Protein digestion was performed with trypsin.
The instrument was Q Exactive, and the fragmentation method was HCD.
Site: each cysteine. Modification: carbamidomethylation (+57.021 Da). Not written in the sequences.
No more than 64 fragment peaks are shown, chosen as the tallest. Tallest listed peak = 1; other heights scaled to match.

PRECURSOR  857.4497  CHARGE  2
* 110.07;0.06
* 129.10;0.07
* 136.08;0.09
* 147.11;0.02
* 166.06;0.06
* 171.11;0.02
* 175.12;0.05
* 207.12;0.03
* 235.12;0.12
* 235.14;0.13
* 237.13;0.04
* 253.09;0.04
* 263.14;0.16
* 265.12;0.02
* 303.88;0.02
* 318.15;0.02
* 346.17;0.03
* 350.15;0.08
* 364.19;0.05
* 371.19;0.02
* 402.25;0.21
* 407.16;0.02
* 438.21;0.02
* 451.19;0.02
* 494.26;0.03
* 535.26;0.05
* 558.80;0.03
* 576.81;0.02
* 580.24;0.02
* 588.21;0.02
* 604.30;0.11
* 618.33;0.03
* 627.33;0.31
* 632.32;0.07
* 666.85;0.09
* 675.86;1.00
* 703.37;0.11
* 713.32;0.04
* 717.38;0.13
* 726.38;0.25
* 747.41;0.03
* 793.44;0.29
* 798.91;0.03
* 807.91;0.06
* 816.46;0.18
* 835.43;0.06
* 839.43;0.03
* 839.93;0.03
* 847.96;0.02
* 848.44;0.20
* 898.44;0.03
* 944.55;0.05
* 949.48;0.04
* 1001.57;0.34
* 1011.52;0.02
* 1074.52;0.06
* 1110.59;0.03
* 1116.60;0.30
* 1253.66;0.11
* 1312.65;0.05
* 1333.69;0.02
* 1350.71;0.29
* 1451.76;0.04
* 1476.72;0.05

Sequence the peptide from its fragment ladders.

At charge 2+, a precursor m/z of 857.4497 gives a neutral mass of 1712.885 Da.

Series: y; read from: C-terminus; start: water plus a proton (19.018):
y1 175.12: +156.10 = R
y3 402.25: +227.13 = a mass that would fit A + R, or L/I + N, or Q + V
y5 604.30: +202.05 = a mass that would fit D + S
y6 703.37: +99.07 = V
y7 816.46: +113.09 = L/I
y8 944.55: +128.09 = K
y9 1001.57: +57.02 = G
y10 1116.60: +115.03 = D
y11 1253.66: +137.06 = H
y12 1350.71: +97.05 = P
y13 1451.76: +101.05 = T
Gap between the last y ion and the whole peptide (MH+): 262.13 = a mass that would fit V + Y

b ions in order from the N-terminus, measured from a proton (1.007):
b2 263.14: +262.13 = a mass that would fit V + Y
b3 364.19: +101.05 = T
b(n) 713.32: +349.13 = a mass that would fit W + Y
b(n) 898.44: +185.12 = a mass that would fit G + K
b(n) 1011.52: +113.08 = L/I
b(n) 1110.59: +99.07 = V
b(n) 1312.65: +202.06 = a mass that would fit A + M, or D + S
The gap from the last b ion to the whole peptide (MH+, less water) is 383.23, which corresponds to an unread stretch

The steps fix <262.13>TPHDGKLV<202.06><227.13>R, where a mass stands for residues that they leave open. L stands for leucine or isoleucine, which have the same mass.

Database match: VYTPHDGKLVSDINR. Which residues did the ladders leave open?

262.13 Da is VY, whose residues add up to 262.132.
202.06 Da is SD, whose residues add up to 202.059.
227.13 Da is IN, whose residues add up to 227.127.
The peptide's calculated mass is 1712.885 Da.

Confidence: high
Ions assigned: 175.12 y1, 402.25 y3, 604.30 y5, 703.37 y6, 816.46 y7, 944.55 y8, 1001.57 y9, 1116.60 y10, 558.80 y10 2+, 1253.66 y11, 627.33 y11 2+, 1350.71 y12, 675.86 y12 2+, 1451.76 y13, 726.38 y13 2+, 807.91 y14 2+, 263.14 b2, 364.19 b3, 713.32 b6, 898.44 b8, 1011.52 b9, 1110.59 b10, 1312.65 b12, 618.33 y11-H2O 2+, 1333.69 y12-NH3, 666.85 y12-H2O 2+, 717.38 y13-H2O 2+, 798.91 y14-H2O 2+, 346.17 b3-H2O, 235.14 a2, 848.44 parent-H2O 2+, 207.12 PH-CO internal, 235.12 PH internal, 253.09 HD internal, 265.12 YT internal, 350.15 PHD internal, 407.16 PHDG internal, 438.21 HDGK internal, 451.19 TPHD internal, 535.26 PHDGK internal, 110.07 imm(H), 136.08 imm(Y)